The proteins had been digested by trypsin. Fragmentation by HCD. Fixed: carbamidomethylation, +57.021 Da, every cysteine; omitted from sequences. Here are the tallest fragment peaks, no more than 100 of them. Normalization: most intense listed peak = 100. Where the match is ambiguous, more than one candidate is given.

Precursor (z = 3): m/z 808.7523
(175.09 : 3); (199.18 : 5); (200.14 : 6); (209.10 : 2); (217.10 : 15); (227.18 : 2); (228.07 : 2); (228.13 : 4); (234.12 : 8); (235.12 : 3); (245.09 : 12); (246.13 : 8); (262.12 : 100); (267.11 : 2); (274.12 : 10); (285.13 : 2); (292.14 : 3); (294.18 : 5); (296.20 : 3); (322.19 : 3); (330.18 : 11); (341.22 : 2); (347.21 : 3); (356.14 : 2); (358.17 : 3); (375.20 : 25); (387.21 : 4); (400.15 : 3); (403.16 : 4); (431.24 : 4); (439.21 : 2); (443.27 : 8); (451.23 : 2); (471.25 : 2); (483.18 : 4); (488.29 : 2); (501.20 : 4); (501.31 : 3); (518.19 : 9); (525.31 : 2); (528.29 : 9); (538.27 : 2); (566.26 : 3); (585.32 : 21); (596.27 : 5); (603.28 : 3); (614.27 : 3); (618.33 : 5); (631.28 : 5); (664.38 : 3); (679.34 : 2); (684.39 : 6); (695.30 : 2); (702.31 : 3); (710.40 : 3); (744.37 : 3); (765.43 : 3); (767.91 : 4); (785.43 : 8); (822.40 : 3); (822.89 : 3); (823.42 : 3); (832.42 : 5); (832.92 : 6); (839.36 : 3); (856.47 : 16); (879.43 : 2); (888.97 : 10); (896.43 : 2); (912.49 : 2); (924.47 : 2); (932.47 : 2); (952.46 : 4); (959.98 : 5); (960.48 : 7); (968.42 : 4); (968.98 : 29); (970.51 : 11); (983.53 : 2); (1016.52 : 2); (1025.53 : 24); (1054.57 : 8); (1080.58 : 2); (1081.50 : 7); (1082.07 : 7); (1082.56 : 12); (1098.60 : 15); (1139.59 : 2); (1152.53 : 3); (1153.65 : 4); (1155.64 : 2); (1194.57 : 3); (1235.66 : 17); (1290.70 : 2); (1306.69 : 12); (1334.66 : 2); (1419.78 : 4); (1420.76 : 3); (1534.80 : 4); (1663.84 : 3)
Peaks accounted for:
m/z 199.18: internal II-28
m/z 200.14: internal NI-28
m/z 209.10: internal AH
m/z 227.18: internal II
m/z 228.13: internal NI
m/z 234.12: a(2)
m/z 235.12: internal PH
m/z 245.09: b(2)-17
m/z 246.13: internal IC-28
m/z 262.12: b(2)
m/z 267.11: internal HE
m/z 274.12: internal IC
m/z 285.13: internal HF
m/z 292.14: internal GPH
m/z 294.18: y(2)
m/z 322.19: internal LAH
m/z 341.22: internal NII
m/z 347.21: a(3)
m/z 375.20: b(3)
m/z 387.21: internal IIC
m/z 403.16: internal CLE
m/z 431.24: y(3)
m/z 439.21: internal GPHF
m/z 451.23: internal LAHE
m/z 488.29: b(4)
m/z 518.19: internal CLED
m/z 528.29: y(4)
m/z 585.32: y(5)
m/z 618.33: y(11)^2
m/z 684.39: y(6)
m/z 710.40: y(13)^2
m/z 767.91: y(14)^2
m/z 785.43: y(7)
m/z 823.42: y(15)-18^2
m/z 832.42: y(15)^2
m/z 832.92: y(15)^2 isotope
m/z 856.47: y(8)
m/z 888.97: y(16)^2
m/z 959.98: y(17)-18^2
m/z 960.48: y(17)-17^2
m/z 968.98: y(17)^2
m/z 1016.52: y(18)-18^2
m/z 1025.53: y(18)^2
m/z 1080.58: y(10)-18
m/z 1082.07: y(19)^2
m/z 1082.56: y(19)^2 isotope
m/z 1098.60: y(10)
m/z 1235.66: y(11)
m/z 1306.69: y(12)
m/z 1419.78: y(13)
m/z 1534.80: y(14)
m/z 1663.84: y(15)
Possible peptides:
1) FNIICLEDLAHEIATVGPHFK (almost certain)
Modifications: only the fixed ones | Chemical formula: C111H170N28O31S | Precursor mass error: +1.8 ppm | Share of listed intensity explained: 72% | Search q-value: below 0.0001 | Precursor neutral mass: 2423.235 Da | Residues whose order the peaks leave open: F1-N2, E12-I13, F20-K21